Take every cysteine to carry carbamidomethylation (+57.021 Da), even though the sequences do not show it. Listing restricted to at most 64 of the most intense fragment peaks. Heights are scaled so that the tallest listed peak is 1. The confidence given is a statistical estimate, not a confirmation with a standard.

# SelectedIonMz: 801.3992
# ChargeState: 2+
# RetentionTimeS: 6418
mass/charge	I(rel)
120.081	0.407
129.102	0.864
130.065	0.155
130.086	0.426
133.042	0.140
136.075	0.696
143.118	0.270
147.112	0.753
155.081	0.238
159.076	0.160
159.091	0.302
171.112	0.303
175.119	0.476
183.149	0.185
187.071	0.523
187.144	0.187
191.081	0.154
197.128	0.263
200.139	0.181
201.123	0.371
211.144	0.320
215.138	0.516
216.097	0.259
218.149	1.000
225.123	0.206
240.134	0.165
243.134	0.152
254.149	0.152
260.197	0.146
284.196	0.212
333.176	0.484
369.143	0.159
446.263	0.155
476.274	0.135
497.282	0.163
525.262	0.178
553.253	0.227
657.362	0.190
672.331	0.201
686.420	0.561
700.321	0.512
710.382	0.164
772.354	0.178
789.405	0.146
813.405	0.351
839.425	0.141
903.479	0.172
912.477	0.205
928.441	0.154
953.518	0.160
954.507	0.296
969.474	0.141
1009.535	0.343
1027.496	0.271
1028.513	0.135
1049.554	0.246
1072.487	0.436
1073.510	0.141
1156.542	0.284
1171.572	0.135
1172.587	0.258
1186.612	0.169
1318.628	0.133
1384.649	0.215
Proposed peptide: AALCHFIVDELN(deam)AK [confident, 99%]
Modifications: deamidation on N12 | Elemental formula: C71H112N18O22S | Calculated mass: 1600.7919 Da | Error: -5.0 ppm | Matched intensity: 43% | Bonds covered: 10 of 13 | From protein: Beta-soluble NSF attachment protein (Napb, P28663)
Explained peaks:
m/z 147.112: y1
m/z 218.149: y2
m/z 333.176: y3
m/z 446.263: y4
m/z 789.405: y7
m/z 1049.554: y9
m/z 1186.612: y10
m/z 553.253: b5
m/z 700.321: b6
m/z 813.405: b7
m/z 912.477: b8
m/z 1027.496: b9
m/z 1156.542: b10
m/z 1384.649: b12
m/z 129.102: y1-H2O
m/z 130.086: y1-NH3
m/z 200.139: y2-H2O
m/z 201.123: y2-NH3
m/z 525.262: a5
m/z 672.331: a6
m/z 120.081: imm F
m/z 133.042: imm C(cam)

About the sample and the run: Sample origin: Mus musculus. Conditions of this sample: genotype: wild type. Cleavage enzyme: trypsin. The mass spectrometer used was Q Exactive Plus, with HCD as the fragmentation method.